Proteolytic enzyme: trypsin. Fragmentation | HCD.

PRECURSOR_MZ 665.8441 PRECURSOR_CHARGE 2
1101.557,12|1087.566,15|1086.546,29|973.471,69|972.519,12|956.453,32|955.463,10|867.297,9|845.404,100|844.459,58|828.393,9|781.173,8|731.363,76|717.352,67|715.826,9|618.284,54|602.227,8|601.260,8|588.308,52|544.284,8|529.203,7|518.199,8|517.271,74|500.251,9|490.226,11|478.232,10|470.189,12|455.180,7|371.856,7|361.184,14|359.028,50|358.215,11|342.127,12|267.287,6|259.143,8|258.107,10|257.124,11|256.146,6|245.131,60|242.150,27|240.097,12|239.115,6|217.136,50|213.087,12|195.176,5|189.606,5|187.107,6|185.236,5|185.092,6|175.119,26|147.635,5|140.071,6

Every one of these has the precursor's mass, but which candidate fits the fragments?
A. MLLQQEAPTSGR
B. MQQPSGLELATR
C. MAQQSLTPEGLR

The answer is A, MLLQQEAPTSGR. Totals of matched b and y ions: 9 for A, 1 for B and 1 for C.

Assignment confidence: confident
Matched peaks: 175.119 is y1, 217.136 is a2, 240.097 is int QE-H2O, 242.150 is int LQ, 245.131 is b2, 257.124 is int QQ, 258.107 is int QE, 358.215 is b3, 478.232 is y9-H2O^2, 517.271 is y5, 588.308 is y6, 717.352 is y7, 845.404 is y8, 955.463 is y9-H2O, 973.471 is y9, 1086.546 is y10